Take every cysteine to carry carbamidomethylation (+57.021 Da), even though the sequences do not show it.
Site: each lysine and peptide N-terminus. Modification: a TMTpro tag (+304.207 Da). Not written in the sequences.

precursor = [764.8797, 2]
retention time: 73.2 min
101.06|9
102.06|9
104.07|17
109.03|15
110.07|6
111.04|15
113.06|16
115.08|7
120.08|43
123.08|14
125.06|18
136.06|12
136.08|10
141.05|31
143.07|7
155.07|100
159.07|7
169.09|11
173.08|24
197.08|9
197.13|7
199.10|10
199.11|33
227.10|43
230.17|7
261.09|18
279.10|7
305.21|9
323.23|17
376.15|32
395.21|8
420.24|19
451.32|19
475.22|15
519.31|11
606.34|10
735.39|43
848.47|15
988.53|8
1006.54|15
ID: DVSELTGFPEM
Assignment confidence: 99%
Modifications: only the fixed ones | Monoisotopic mass: 1527.7452 Da | Backbone bonds with an ion: 8 of 10 | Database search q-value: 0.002 | Protein's organism: Homo sapiens | Neutral mass: 1527.745 Da | Order taken from the database: T6-G7, E10-M11
Peak identities: 120.08 imm. F | 735.39 b4 | 376.15 y3 | 420.24 b1 | 261.09 y2-H2O | 848.47 b5 | 1006.54 b7 | 519.31 b2 | 606.34 b3 | 102.06 imm. E | 305.21 intact tag | 988.53 b7-H2O | 279.10 y2

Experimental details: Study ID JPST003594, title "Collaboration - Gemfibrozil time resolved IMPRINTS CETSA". The origin of the sample is Homo sapiens. Sample conditions: strain: PC3; fraction: 5. The enzyme used for digestion was trypsin. Tandem mass spectra were obtained on Q Exactive by means of HCD fragmentation.